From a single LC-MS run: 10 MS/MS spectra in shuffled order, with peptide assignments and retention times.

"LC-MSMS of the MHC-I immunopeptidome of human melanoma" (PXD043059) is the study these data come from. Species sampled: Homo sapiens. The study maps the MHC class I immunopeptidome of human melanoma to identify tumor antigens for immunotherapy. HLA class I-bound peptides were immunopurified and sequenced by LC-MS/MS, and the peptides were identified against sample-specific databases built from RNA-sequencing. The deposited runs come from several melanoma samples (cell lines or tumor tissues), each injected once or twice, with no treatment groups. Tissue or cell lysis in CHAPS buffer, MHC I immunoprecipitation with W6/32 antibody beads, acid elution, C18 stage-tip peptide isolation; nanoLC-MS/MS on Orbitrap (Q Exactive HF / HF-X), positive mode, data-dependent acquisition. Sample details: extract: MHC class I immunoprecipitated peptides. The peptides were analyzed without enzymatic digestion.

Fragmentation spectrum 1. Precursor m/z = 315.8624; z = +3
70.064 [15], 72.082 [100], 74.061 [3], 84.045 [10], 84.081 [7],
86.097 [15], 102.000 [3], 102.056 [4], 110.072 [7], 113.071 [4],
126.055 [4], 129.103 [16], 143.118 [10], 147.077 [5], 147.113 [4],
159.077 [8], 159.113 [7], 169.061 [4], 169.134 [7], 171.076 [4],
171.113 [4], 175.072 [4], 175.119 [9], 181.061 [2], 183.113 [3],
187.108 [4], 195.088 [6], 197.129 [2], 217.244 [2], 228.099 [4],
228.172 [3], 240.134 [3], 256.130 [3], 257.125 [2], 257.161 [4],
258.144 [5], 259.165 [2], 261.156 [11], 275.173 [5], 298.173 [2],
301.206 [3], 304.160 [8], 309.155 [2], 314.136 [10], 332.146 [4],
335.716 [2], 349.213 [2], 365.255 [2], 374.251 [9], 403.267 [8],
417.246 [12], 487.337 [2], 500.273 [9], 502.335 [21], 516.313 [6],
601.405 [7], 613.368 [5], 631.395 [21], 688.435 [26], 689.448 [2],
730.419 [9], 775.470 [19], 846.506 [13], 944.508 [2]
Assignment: VASSVVKQK (0.99)
Assignments:
70.064 [15] (?), 72.082 [100] (imm(V)), 74.061 [3] (y1++), 84.045 [10] (imm(Q-NH3)), 84.081 [7] (imm(K-NH3)),
86.097 [15] (?), 102.000 [3] (?), 102.056 [4] (?), 110.072 [7] (?), 113.071 [4] (?),
126.055 [4] (?), 129.103 [16] (y1-H2O), 143.118 [10] (a2), 147.077 [5] (internal SS-CO), 147.113 [4] (y1),
159.077 [8] (internal AS), 159.113 [7] (internal SV-CO), 169.061 [4] (?), 169.134 [7] (?), 171.076 [4] (?),
171.113 [4] (b2), 175.072 [4] (internal SS), 175.119 [9] (?), 181.061 [2] (?), 183.113 [3] (?),
187.108 [4] (internal SV), 195.088 [6] (?), 197.129 [2] (?), 217.244 [2] (?), 228.099 [4] (?),
228.172 [3] (internal VK), 240.134 [3] (b3-H2O), 256.130 [3] (?), 257.125 [2] (?), 257.161 [4] (y2-H2O),
258.144 [5] (b3), 259.165 [2] (?), 261.156 [11] (?), 275.173 [5] (y2), 298.173 [2] (?),
301.206 [3] (y5++), 304.160 [8] (?), 309.155 [2] (?), 314.136 [10] (?), 332.146 [4] (?),
335.716 [2] (y6-H2O++), 349.213 [2] (?), 365.255 [2] (?), 374.251 [9] (?), 403.267 [8] (y3),
417.246 [12] (?), 487.337 [2] (?), 500.273 [9] (?), 502.335 [21] (y4), 516.313 [6] (?),
601.405 [7] (y5), 613.368 [5] (?), 631.395 [21] (?), 688.435 [26] (y6), 689.448 [2] (?),
730.419 [9] (?), 775.470 [19] (y7), 846.506 [13] (y8), 944.508 [2] (?)
Retention time: 16.8 min

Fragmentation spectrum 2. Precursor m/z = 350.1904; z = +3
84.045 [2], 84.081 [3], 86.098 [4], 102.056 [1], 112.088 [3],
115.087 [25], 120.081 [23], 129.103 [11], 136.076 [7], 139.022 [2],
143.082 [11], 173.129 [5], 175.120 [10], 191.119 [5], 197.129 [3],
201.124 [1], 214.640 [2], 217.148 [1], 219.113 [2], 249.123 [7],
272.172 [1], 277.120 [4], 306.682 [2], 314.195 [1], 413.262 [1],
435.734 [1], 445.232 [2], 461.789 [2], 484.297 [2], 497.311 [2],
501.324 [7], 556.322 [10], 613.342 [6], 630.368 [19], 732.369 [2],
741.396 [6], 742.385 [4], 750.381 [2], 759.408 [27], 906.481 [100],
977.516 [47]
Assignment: AAFEEAVRR (0.99)
Assignments:
84.045 [2] (imm(E-H2O)), 84.081 [3] (?), 86.098 [4] (?), 102.056 [1] (imm(E)), 112.088 [3] (imm(R-NH3)),
115.087 [25] (a2), 120.081 [23] (imm(F)), 129.103 [11] (?), 136.076 [7] (?), 139.022 [2] (?),
143.082 [11] (b2), 173.129 [5] (?), 175.120 [10] (y1), 191.119 [5] (internal AF-CO), 197.129 [3] (?),
201.124 [1] (?), 214.640 [2] (?), 217.148 [1] (?), 219.113 [2] (internal AF), 249.123 [7] (internal FE-CO),
272.172 [1] (?), 277.120 [4] (internal FE), 306.682 [2] (y5-H2O++), 314.195 [1] (y2-NH3), 413.262 [1] (y3-NH3),
435.734 [1] (?), 445.232 [2] (y7-NH3++), 461.789 [2] (?), 484.297 [2] (y4-NH3), 497.311 [2] (?),
501.324 [7] (y4), 556.322 [10] (?), 613.342 [6] (y5-NH3), 630.368 [19] (y5), 732.369 [2] (?),
741.396 [6] (y6-H2O), 742.385 [4] (y6-NH3), 750.381 [2] (?), 759.408 [27] (y6), 906.481 [100] (y7),
977.516 [47] (y8)
Retention time: 34.6 min

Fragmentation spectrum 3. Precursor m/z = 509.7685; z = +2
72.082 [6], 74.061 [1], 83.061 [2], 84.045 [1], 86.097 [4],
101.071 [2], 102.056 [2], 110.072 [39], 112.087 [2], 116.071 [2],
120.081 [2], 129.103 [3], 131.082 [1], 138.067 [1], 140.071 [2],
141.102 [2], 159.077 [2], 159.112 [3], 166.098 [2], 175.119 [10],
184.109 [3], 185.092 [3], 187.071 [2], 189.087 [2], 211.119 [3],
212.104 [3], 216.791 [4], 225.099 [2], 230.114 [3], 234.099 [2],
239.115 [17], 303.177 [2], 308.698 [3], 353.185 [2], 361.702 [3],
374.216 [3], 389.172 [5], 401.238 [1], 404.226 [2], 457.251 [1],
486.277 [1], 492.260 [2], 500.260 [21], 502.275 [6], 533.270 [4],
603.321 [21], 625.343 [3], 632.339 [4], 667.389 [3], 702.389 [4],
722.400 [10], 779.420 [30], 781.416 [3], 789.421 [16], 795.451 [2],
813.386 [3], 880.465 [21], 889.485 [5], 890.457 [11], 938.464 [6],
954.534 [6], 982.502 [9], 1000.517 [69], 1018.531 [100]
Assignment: QTSVTQAQR (0.99)
Assignments:
72.082 [6] (imm(V)), 74.061 [1] (imm(T)), 83.061 [2] (?), 84.045 [1] (imm(Q-NH3)), 86.097 [4] (?),
101.071 [2] (a1), 102.056 [2] (?), 110.072 [39] (?), 112.087 [2] (imm(R-NH3)), 116.071 [2] (?),
120.081 [2] (?), 129.103 [3] (?), 131.082 [1] (?), 138.067 [1] (?), 140.071 [2] (?),
141.102 [2] (?), 159.077 [2] (?), 159.112 [3] (?), 166.098 [2] (?), 175.119 [10] (y1),
184.109 [3] (?), 185.092 [3] (?), 187.071 [2] (?), 189.087 [2] (?), 211.119 [3] (?),
212.104 [3] (b2-H2O), 216.791 [4] (?), 225.099 [2] (?), 230.114 [3] (b2), 234.099 [2] (?),
239.115 [17] (?), 303.177 [2] (y2), 308.698 [3] (?), 353.185 [2] (?), 361.702 [3] (?),
374.216 [3] (y3), 389.172 [5] (?), 401.238 [1] (?), 404.226 [2] (?), 457.251 [1] (?),
486.277 [1] (?), 492.260 [2] (?), 500.260 [21] (?), 502.275 [6] (y4), 533.270 [4] (?),
603.321 [21] (y5), 625.343 [3] (?), 632.339 [4] (?), 667.389 [3] (?), 702.389 [4] (y6),
722.400 [10] (?), 779.420 [30] (?), 781.416 [3] (?), 789.421 [16] (y7), 795.451 [2] (?),
813.386 [3] (?), 880.465 [21] (?), 889.485 [5] (?), 890.457 [11] (y8), 938.464 [6] (?),
954.534 [6] (?), 982.502 [9] (?), 1000.517 [69] (?), 1018.531 [100] (p)
Retention time: 17.5 min

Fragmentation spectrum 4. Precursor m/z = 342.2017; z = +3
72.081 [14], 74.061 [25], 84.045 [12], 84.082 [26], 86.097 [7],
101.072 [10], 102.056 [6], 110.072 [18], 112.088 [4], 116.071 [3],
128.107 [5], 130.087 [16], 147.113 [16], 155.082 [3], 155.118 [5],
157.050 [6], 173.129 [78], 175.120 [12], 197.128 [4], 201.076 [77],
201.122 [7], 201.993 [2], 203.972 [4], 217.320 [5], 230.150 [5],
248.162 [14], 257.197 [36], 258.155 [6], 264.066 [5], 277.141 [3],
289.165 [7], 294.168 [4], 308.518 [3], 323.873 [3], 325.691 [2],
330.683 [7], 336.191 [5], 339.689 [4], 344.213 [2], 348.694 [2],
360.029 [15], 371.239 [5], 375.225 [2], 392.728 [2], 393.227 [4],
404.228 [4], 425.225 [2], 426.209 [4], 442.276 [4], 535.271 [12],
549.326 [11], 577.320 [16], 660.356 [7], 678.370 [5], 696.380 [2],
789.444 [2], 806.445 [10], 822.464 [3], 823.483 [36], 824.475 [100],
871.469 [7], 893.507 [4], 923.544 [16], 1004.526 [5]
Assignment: TVHRSPVTK (0.99)
Assignments:
72.081 [14] (imm(V)), 74.061 [25] (y1++), 84.045 [12] (?), 84.082 [26] (imm(K-NH3)), 86.097 [7] (?),
101.072 [10] (?), 102.056 [6] (?), 110.072 [18] (imm(H)), 112.088 [4] (imm(R-NH3)), 116.071 [3] (y2-NH3++),
128.107 [5] (?), 130.087 [16] (y1-NH3), 147.113 [16] (y1), 155.082 [3] (?), 155.118 [5] (?),
157.050 [6] (?), 173.129 [78] (a2), 175.120 [12] (?), 197.128 [4] (internal PV), 201.076 [77] (?),
201.122 [7] (b2), 201.993 [2] (?), 203.972 [4] (?), 217.320 [5] (?), 230.150 [5] (y2-H2O),
248.162 [14] (y2), 257.197 [36] (?), 258.155 [6] (?), 264.066 [5] (?), 277.141 [3] (?),
289.165 [7] (?), 294.168 [4] (internal HR), 308.518 [3] (y8+++), 323.873 [3] (?), 325.691 [2] (?),
330.683 [7] (b6-H2O++), 336.191 [5] (?), 339.689 [4] (b6++), 344.213 [2] (y6++), 348.694 [2] (?),
360.029 [15] (?), 371.239 [5] (?), 375.225 [2] (?), 392.728 [2] (?), 393.227 [4] (?),
404.228 [4] (y7-NH3++), 425.225 [2] (?), 426.209 [4] (?), 442.276 [4] (?), 535.271 [12] (?),
549.326 [11] (?), 577.320 [16] (?), 660.356 [7] (b6-H2O), 678.370 [5] (b6), 696.380 [2] (?),
789.444 [2] (?), 806.445 [10] (?), 822.464 [3] (?), 823.483 [36] (?), 824.475 [100] (y7),
871.469 [7] (?), 893.507 [4] (?), 923.544 [16] (y8), 1004.526 [5] (?)
Retention time: 12.8 min

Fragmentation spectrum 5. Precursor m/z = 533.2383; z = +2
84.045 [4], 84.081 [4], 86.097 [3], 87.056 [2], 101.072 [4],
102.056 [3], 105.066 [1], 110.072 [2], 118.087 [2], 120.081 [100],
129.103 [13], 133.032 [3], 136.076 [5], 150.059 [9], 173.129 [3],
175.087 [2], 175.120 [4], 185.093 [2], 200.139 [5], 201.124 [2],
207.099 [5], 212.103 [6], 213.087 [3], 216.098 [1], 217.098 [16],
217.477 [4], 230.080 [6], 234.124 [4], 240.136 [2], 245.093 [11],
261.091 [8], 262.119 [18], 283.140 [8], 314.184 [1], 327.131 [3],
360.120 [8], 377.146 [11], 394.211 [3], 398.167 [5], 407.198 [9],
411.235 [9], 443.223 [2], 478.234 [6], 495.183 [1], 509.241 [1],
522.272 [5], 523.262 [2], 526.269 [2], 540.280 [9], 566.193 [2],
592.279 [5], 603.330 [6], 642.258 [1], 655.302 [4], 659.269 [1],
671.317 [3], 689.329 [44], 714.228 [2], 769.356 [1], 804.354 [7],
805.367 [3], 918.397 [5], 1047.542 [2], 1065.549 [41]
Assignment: FNDPNAKEM (0.99)
Assignments:
84.045 [4] (imm(E-H2O)), 84.081 [4] (imm(K-NH3)), 86.097 [3] (?), 87.056 [2] (imm(N)), 101.072 [4] (?),
102.056 [3] (imm(E)), 105.066 [1] (?), 110.072 [2] (?), 118.087 [2] (?), 120.081 [100] (imm(F)),
129.103 [13] (?), 133.032 [3] (?), 136.076 [5] (?), 150.059 [9] (y1), 173.129 [3] (?),
175.087 [2] (?), 175.120 [4] (?), 185.093 [2] (internal DP-CO), 200.139 [5] (internal AK), 201.124 [2] (?),
207.099 [5] (?), 212.103 [6] (internal PN), 213.087 [3] (internal DP), 216.098 [1] (?), 217.098 [16] (?),
217.477 [4] (?), 230.080 [6] (internal ND), 234.124 [4] (a2), 240.136 [2] (?), 245.093 [11] (b2-NH3),
261.091 [8] (y2-H2O), 262.119 [18] (b2), 283.140 [8] (internal PNA), 314.184 [1] (internal NAK), 327.131 [3] (internal NDP),
360.120 [8] (b3-NH3), 377.146 [11] (b3), 394.211 [3] (?), 398.167 [5] (internal DPNA), 407.198 [9] (y3),
411.235 [9] (internal PNAK), 443.223 [2] (internal NAKE), 478.234 [6] (y4), 495.183 [1] (?), 509.241 [1] (?),
522.272 [5] (?), 523.262 [2] (?), 526.269 [2] (?), 540.280 [9] (internal PNAKE), 566.193 [2] (?),
592.279 [5] (y5), 603.330 [6] (?), 642.258 [1] (b6-NH3), 655.302 [4] (?), 659.269 [1] (?),
671.317 [3] (y6-H2O), 689.329 [44] (y6), 714.228 [2] (?), 769.356 [1] (?), 804.354 [7] (y7),
805.367 [3] (?), 918.397 [5] (y8), 1047.542 [2] (?), 1065.549 [41] (?)
Retention time: 37.3 min

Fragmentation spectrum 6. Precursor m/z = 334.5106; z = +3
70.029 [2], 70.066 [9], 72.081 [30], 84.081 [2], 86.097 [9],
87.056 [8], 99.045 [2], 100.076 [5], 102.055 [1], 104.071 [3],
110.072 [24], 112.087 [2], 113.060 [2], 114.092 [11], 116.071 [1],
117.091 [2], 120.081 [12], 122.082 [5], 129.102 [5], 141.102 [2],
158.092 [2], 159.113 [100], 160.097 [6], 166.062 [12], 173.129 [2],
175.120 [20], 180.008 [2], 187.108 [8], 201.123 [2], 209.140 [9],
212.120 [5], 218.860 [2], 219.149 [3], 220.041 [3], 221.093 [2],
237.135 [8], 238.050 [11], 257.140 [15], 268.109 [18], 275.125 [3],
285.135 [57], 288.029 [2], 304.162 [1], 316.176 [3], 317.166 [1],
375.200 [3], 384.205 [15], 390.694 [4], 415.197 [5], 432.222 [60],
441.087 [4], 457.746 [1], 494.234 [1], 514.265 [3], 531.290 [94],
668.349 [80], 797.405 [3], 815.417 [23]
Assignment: SVFHVGAER (0.99)
Assignments:
70.029 [2] (?), 70.066 [9] (?), 72.081 [30] (imm(V)), 84.081 [2] (?), 86.097 [9] (?),
87.056 [8] (?), 99.045 [2] (?), 100.076 [5] (?), 102.055 [1] (imm(E)), 104.071 [3] (?),
110.072 [24] (imm(H)), 112.087 [2] (imm(R-NH3)), 113.060 [2] (?), 114.092 [11] (?), 116.071 [1] (?),
117.091 [2] (?), 120.081 [12] (imm(F)), 122.082 [5] (?), 129.102 [5] (?), 141.102 [2] (?),
158.092 [2] (y1-NH3), 159.113 [100] (a2), 160.097 [6] (?), 166.062 [12] (?), 173.129 [2] (?),
175.120 [20] (y1), 180.008 [2] (?), 187.108 [8] (b2), 201.123 [2] (?), 209.140 [9] (internal HV-CO),
212.120 [5] (?), 218.860 [2] (?), 219.149 [3] (?), 220.041 [3] (?), 221.093 [2] (?),
237.135 [8] (internal HV), 238.050 [11] (?), 257.140 [15] (y5-H2O++), 268.109 [18] (?), 275.125 [3] (?),
285.135 [57] (internal FH), 288.029 [2] (?), 304.162 [1] (y2), 316.176 [3] (?), 317.166 [1] (?),
375.200 [3] (y3), 384.205 [15] (internal VFH), 390.694 [4] (?), 415.197 [5] (y4-NH3), 432.222 [60] (y4),
441.087 [4] (?), 457.746 [1] (y8++), 494.234 [1] (?), 514.265 [3] (y5-NH3), 531.290 [94] (y5),
668.349 [80] (y6), 797.405 [3] (y7-H2O), 815.417 [23] (y7)
Retention time: 38.6 min

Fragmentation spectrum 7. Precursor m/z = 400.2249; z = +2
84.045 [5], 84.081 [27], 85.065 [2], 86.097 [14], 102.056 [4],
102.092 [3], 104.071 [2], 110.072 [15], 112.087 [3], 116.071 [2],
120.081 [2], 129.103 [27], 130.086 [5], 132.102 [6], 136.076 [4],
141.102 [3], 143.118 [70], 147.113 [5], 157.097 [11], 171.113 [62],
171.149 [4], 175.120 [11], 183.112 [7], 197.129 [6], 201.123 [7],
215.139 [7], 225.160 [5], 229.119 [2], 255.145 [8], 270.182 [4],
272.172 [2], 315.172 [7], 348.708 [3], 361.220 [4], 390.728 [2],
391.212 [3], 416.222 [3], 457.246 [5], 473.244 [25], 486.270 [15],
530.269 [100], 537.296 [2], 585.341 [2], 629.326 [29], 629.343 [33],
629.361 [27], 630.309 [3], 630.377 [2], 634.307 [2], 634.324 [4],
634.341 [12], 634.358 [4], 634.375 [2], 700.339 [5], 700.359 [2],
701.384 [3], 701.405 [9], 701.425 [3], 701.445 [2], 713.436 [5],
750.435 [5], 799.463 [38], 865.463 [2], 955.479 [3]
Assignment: AVVGGGSPR (0.99)
Assignments:
84.045 [5] (?), 84.081 [27] (?), 85.065 [2] (?), 86.097 [14] (?), 102.056 [4] (?),
102.092 [3] (?), 104.071 [2] (?), 110.072 [15] (?), 112.087 [3] (imm(R-NH3)), 116.071 [2] (?),
120.081 [2] (?), 129.103 [27] (internal VG-CO), 130.086 [5] (?), 132.102 [6] (?), 136.076 [4] (?),
141.102 [3] (?), 143.118 [70] (a2), 147.113 [5] (?), 157.097 [11] (internal VG), 171.113 [62] (b2),
171.149 [4] (?), 175.120 [11] (y1), 183.112 [7] (?), 197.129 [6] (?), 201.123 [7] (?),
215.139 [7] (?), 225.160 [5] (?), 229.119 [2] (?), 255.145 [8] (y2-NH3), 270.182 [4] (b3),
272.172 [2] (y2), 315.172 [7] (y7++), 348.708 [3] (?), 361.220 [4] (?), 390.728 [2] (?),
391.212 [3] (?), 416.222 [3] (y4), 457.246 [5] (?), 473.244 [25] (y5), 486.270 [15] (?),
530.269 [100] (y6), 537.296 [2] (?), 585.341 [2] (?), 629.326 [29] (?), 629.343 [33] (y7),
629.361 [27] (?), 630.309 [3] (?), 630.377 [2] (?), 634.307 [2] (?), 634.324 [4] (?),
634.341 [12] (?), 634.358 [4] (?), 634.375 [2] (?), 700.339 [5] (?), 700.359 [2] (?),
701.384 [3] (?), 701.405 [9] (?), 701.425 [3] (?), 701.445 [2] (?), 713.436 [5] (?),
750.435 [5] (?), 799.463 [38] (?), 865.463 [2] (?), 955.479 [3] (?)
Retention time: 21.9 min

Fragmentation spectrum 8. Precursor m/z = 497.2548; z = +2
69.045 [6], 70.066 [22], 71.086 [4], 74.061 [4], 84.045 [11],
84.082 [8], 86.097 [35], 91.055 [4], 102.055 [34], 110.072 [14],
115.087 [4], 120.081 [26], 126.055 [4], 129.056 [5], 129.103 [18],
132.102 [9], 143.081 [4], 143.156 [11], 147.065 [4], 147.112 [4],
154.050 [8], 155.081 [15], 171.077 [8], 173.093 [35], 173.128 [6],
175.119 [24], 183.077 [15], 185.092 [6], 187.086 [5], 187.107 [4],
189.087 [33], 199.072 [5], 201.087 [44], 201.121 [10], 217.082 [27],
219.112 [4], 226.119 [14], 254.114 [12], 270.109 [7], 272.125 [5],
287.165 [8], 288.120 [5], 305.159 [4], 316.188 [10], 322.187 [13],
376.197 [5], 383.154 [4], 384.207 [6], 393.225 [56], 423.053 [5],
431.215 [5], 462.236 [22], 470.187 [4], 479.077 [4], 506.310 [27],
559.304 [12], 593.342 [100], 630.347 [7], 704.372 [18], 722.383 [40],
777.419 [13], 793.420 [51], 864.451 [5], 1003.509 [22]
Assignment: EAAESIAFR (0.99)
Assignments:
69.045 [6] (?), 70.066 [22] (?), 71.086 [4] (?), 74.061 [4] (?), 84.045 [11] (imm(E-H2O)),
84.082 [8] (?), 86.097 [35] (imm(L/I)), 91.055 [4] (?), 102.055 [34] (a1), 110.072 [14] (?),
115.087 [4] (internal AA-CO), 120.081 [26] (imm(F)), 126.055 [4] (?), 129.056 [5] (?), 129.103 [18] (?),
132.102 [9] (?), 143.081 [4] (internal AA), 143.156 [11] (?), 147.065 [4] (?), 147.112 [4] (?),
154.050 [8] (?), 155.081 [15] (?), 171.077 [8] (?), 173.093 [35] (a2), 173.128 [6] (internal SI-CO),
175.119 [24] (y1), 183.077 [15] (b2-H2O), 185.092 [6] (?), 187.086 [5] (?), 187.107 [4] (?),
189.087 [33] (internal ES-CO), 199.072 [5] (internal ES-H2O), 201.087 [44] (b2), 201.121 [10] (internal SI), 217.082 [27] (internal ES),
219.112 [4] (internal AF), 226.119 [14] (?), 254.114 [12] (b3-H2O), 270.109 [7] (internal AES-H2O), 272.125 [5] (b3),
287.165 [8] (?), 288.120 [5] (internal AES), 305.159 [4] (y2-NH3), 316.188 [10] (?), 322.187 [13] (y2),
376.197 [5] (y3-NH3), 383.154 [4] (b4-H2O), 384.207 [6] (?), 393.225 [56] (y3), 423.053 [5] (?),
431.215 [5] (?), 462.236 [22] (?), 470.187 [4] (b5-H2O), 479.077 [4] (?), 506.310 [27] (y4),
559.304 [12] (?), 593.342 [100] (y5), 630.347 [7] (?), 704.372 [18] (y6-H2O), 722.383 [40] (y6),
777.419 [13] (?), 793.420 [51] (y7), 864.451 [5] (y8), 1003.509 [22] (?)
Retention time: 49.2 min

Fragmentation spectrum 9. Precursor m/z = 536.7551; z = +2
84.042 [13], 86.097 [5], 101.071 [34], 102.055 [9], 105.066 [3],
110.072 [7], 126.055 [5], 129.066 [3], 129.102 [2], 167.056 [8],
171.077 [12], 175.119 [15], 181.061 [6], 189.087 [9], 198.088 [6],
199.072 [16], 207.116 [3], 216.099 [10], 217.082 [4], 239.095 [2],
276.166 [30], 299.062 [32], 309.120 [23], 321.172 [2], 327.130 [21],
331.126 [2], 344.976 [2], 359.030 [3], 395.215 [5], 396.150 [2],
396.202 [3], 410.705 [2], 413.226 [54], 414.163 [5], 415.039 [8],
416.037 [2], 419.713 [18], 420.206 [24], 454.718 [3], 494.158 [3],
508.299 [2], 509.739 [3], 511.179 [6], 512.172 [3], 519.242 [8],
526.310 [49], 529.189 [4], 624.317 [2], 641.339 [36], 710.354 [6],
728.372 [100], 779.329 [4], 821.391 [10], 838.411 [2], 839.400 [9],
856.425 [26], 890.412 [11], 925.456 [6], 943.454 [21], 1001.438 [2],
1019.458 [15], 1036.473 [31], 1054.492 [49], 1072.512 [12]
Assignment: ESQSDIHTR (0.99)
Assignments:
84.042 [13] (?), 86.097 [5] (imm(L/I)), 101.071 [34] (imm(Q)), 102.055 [9] (a1), 105.066 [3] (?),
110.072 [7] (imm(H)), 126.055 [5] (?), 129.066 [3] (?), 129.102 [2] (?), 167.056 [8] (?),
171.077 [12] (?), 175.119 [15] (y1), 181.061 [6] (?), 189.087 [9] (a2), 198.088 [6] (internal SQ-H2O),
199.072 [16] (b2-H2O), 207.116 [3] (?), 216.099 [10] (internal SQ), 217.082 [4] (b2), 239.095 [2] (?),
276.166 [30] (y2), 299.062 [32] (?), 309.120 [23] (?), 321.172 [2] (y5++), 327.130 [21] (b3-H2O),
331.126 [2] (internal QSD), 344.976 [2] (?), 359.030 [3] (?), 395.215 [5] (y3-H2O), 396.150 [2] (?),
396.202 [3] (y3-NH3), 410.705 [2] (?), 413.226 [54] (y3), 414.163 [5] (b4-H2O), 415.039 [8] (?),
416.037 [2] (?), 419.713 [18] (y7-H2O++), 420.206 [24] (y7-NH3++), 454.718 [3] (?), 494.158 [3] (?),
508.299 [2] (y4-H2O), 509.739 [3] (?), 511.179 [6] (?), 512.172 [3] (?), 519.242 [8] (?),
526.310 [49] (y4), 529.189 [4] (b5-H2O), 624.317 [2] (y5-NH3), 641.339 [36] (y5), 710.354 [6] (y6-H2O),
728.372 [100] (y6), 779.329 [4] (b7-H2O), 821.391 [10] (?), 838.411 [2] (y7-H2O), 839.400 [9] (y7-NH3),
856.425 [26] (y7), 890.412 [11] (?), 925.456 [6] (y8-H2O), 943.454 [21] (y8), 1001.438 [2] (?),
1019.458 [15] (?), 1036.473 [31] (?), 1054.492 [49] (?), 1072.512 [12] (?)
Retention time: 15.4 min

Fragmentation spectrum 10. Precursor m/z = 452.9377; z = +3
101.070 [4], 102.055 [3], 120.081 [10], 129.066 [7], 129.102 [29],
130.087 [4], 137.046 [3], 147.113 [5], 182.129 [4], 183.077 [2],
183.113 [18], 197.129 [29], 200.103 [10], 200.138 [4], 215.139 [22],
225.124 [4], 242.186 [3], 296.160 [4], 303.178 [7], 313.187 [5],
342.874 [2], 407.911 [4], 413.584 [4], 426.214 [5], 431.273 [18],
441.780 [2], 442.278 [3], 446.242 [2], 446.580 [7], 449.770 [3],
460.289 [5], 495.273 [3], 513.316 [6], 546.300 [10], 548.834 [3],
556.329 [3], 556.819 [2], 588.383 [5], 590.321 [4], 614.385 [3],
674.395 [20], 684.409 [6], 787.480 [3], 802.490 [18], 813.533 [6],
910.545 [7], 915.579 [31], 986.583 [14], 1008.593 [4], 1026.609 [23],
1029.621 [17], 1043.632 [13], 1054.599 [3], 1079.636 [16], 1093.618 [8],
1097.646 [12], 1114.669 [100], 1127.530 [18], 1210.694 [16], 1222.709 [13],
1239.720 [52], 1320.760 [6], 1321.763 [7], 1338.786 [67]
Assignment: EIAQLKKDQRK (0.99)
Assignments:
101.070 [4] (imm(Q)), 102.055 [3] (a1), 120.081 [10] (?), 129.066 [7] (?), 129.102 [29] (y1-H2O),
130.087 [4] (y1-NH3), 137.046 [3] (?), 147.113 [5] (y1), 182.129 [4] (?), 183.077 [2] (?),
183.113 [18] (?), 197.129 [29] (?), 200.103 [10] (internal AQ), 200.138 [4] (?), 215.139 [22] (a2),
225.124 [4] (b2-H2O), 242.186 [3] (internal LK), 296.160 [4] (b3-H2O), 303.178 [7] (?), 313.187 [5] (internal IAQ),
342.874 [2] (?), 407.911 [4] (?), 413.584 [4] (?), 426.214 [5] (?), 431.273 [18] (y3),
441.780 [2] (?), 442.278 [3] (?), 446.242 [2] (?), 446.580 [7] (?), 449.770 [3] (?),
460.289 [5] (?), 495.273 [3] (?), 513.316 [6] (y8-H2O++), 546.300 [10] (y4), 548.834 [3] (y9-H2O++),
556.329 [3] (?), 556.819 [2] (?), 588.383 [5] (?), 590.321 [4] (?), 614.385 [3] (y10++),
674.395 [20] (y5), 684.409 [6] (?), 787.480 [3] (?), 802.490 [18] (y6), 813.533 [6] (?),
910.545 [7] (?), 915.579 [31] (y7), 986.583 [14] (?), 1008.593 [4] (?), 1026.609 [23] (y8-NH3),
1029.621 [17] (?), 1043.632 [13] (y8), 1054.599 [3] (b9), 1079.636 [16] (?), 1093.618 [8] (?),
1097.646 [12] (y9-NH3), 1114.669 [100] (y9), 1127.530 [18] (?), 1210.694 [16] (b10), 1222.709 [13] (?),
1239.720 [52] (?), 1320.760 [6] (?), 1321.763 [7] (?), 1338.786 [67] (?)
Retention time: 16.8 min